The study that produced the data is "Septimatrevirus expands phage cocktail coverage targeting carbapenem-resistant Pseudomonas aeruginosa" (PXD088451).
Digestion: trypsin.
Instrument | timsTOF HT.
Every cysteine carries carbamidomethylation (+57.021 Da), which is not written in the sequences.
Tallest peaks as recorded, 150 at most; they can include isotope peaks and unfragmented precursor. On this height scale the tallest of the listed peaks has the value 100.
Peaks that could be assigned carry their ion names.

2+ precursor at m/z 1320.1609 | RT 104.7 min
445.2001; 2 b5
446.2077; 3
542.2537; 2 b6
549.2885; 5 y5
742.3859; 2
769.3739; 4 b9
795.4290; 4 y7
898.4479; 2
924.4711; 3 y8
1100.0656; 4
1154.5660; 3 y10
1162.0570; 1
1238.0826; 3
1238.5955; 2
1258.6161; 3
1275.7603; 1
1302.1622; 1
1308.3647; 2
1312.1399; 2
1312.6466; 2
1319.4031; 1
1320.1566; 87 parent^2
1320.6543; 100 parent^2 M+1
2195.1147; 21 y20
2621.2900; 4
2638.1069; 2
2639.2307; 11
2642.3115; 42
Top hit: ATSGQPGGLQNFVEVMVEFVDTSVK
ID confidence: 90%
PTMs: none
Theoretical neutral mass: 2638.2949 Da
Intensity explained: 73%
Cleavages seen: 7 of 24
Observed mass: 2638.307 Da
Order not fixed by the main ion series: A1-Q5, G7-L9, Q10-V15, M16-V17, F19-V20, D21-K25